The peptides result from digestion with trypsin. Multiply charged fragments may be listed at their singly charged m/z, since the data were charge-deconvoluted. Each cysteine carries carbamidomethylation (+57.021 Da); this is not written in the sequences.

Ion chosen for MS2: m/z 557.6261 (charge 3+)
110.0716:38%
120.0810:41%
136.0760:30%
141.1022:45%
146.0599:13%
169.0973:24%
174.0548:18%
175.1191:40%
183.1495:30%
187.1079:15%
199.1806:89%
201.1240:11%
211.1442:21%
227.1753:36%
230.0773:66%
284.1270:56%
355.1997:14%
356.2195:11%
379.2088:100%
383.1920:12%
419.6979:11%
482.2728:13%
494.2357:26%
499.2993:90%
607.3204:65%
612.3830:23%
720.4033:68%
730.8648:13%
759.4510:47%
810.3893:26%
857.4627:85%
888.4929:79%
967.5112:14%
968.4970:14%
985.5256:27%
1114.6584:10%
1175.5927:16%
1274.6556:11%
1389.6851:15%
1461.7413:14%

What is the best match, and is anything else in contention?
  LPADVW(kyn)QHLLDFGR, fairly confident

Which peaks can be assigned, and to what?
175.1191 y1, 379.2088 y3, 494.2357 y4, 607.3204 y5, 720.4033 y6, 857.4627 y7, 985.5256 y8, 1175.5927 y9, 1274.6556 y10, 1389.6851 y11, 730.8648 y12++, 211.1442 b2, 967.5112 y8-H2O, 968.4970 y8-NH3, 183.1495 a2, 141.1022 internal-PA-CO, 169.0973 internal-PA, 199.1806 internal-LL-CO, 227.1753 internal-LL, 383.1920 internal-PADV, 110.0716 imm. H, 120.0810 imm. F

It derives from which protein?
LOW QUALITY PROTEIN: uncharacterized protein LOC118276701 (LOC118276701, A0A9R0DZ94, Spodoptera frugiperda), residues 478 to 491; number of other genes with the same peptide: 1.

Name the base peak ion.
The m/z 379.2088 peak is y3, meaning the last 3 residues (FGR), charge 1+.

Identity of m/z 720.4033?
mz=720.4033; ion=y6; description=the last 6 residues (LLDFGR), charge 1+